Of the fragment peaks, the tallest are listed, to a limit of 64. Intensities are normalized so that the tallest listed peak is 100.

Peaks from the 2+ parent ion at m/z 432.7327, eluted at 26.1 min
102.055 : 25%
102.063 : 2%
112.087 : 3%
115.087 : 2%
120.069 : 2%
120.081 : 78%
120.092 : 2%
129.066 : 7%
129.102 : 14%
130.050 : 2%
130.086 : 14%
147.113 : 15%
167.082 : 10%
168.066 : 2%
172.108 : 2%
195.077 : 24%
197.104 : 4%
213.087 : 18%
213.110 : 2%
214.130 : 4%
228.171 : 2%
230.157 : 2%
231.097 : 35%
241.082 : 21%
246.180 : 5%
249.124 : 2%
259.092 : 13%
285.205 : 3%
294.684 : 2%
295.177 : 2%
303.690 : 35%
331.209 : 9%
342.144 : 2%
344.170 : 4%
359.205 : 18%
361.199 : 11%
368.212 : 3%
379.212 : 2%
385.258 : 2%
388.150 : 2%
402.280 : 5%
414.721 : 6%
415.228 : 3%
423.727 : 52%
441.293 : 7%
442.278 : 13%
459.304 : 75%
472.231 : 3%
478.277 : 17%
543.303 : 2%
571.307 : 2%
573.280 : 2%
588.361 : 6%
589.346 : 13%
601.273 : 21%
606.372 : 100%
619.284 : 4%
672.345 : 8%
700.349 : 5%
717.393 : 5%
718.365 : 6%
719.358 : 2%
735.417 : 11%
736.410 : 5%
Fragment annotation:
147.113 y1
246.180 y2
402.280 y3
459.304 y4
230.157 y4^2
606.372 y5
303.690 y5^2
735.417 y6
368.212 y6^2
259.092 b2
619.284 b5
129.102 y1-H2O
130.086 y1-NH3
228.171 y2-H2O
385.258 y3-NH3
441.293 y4-H2O
442.278 y4-NH3
589.346 y5-NH3
295.177 y5-NH3^2
359.205 y6-H2O^2
241.082 b2-H2O
388.150 b3-H2O
601.273 b5-H2O
700.349 b6-H2O
102.055 a1
231.097 a2
423.727 precursor-H2O^2
214.130 GR internal
361.199 FGR internal
112.087 R-NH3 immonium
120.081 F immonium
Potential peptides: {"EEFGRVK": "99%"}
Mods: none | Matched intensity: 78% | Bond coverage: 6 of 6 | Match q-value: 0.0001 | Observed mass: 863.451 Da | Order not fixed by the main ion series: none

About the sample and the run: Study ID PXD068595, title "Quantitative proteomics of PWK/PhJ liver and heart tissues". Derived from Mus musculus. Study of the PWK/PhJ mouse as a model of diet-induced steatohepatitis with cardiac dysfunction. Male and female mice housed at thermoneutral or room temperature were fed chow or Western diet, and liver and heart tissues were profiled by label-free proteomics. For digestion, trypsin was used. Spectra were recorded on Orbitrap Exploris 480 using HCD fragmentation.